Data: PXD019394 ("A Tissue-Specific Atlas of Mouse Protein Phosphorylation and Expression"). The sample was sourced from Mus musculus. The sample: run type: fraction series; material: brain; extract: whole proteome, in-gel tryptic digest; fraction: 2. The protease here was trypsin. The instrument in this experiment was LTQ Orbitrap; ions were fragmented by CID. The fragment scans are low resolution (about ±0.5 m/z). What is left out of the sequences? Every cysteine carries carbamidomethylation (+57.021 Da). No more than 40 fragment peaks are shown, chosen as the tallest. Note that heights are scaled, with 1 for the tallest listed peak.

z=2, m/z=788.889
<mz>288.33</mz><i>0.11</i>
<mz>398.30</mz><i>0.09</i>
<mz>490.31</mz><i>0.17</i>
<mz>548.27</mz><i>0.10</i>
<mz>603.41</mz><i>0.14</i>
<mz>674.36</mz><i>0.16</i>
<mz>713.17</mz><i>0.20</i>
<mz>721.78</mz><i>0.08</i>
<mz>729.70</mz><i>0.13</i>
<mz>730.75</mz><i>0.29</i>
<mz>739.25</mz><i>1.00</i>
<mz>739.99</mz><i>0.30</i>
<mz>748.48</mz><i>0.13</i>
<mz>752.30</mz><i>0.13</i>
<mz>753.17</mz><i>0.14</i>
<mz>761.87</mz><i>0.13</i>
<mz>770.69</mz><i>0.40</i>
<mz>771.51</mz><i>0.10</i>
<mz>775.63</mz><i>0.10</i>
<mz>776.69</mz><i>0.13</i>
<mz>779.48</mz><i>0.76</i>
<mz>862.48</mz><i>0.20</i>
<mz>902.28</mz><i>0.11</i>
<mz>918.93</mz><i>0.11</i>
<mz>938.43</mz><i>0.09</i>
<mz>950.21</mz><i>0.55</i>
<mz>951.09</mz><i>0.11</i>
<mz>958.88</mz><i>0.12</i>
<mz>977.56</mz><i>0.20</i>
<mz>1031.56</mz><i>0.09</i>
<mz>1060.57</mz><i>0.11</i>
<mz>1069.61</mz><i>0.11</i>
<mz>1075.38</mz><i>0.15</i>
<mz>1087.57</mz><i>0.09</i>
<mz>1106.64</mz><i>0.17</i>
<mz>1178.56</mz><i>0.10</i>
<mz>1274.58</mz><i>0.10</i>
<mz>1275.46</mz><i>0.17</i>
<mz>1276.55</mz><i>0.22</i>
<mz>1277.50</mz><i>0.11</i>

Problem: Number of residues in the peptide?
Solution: Peptide length = 14 residues.

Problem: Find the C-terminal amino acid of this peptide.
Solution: Arginine, written R.

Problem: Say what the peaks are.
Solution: y2 +LR (288.33), y4 +SD (490.31), y5 +L (603.41), y6 +A (674.36), y7 +T (775.63), y8 +S (862.48), y9 +D (977.56), y10 +E (1106.64), b10 (1087.57), b10-18 (1069.61), precursor-18(2+) (779.48)

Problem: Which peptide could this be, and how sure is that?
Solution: ELDLEDSTALSDLR
Match confidence: near certain, 99%
Other contenders: none

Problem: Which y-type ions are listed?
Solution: y2, y4, y5, y6, y7, y8, y9 and y10.

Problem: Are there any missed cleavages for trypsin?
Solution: No missed sites.

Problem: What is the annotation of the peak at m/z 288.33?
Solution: What appears at m/z 288.33 is y2, namely the last 2 residues (LR), charge 1+.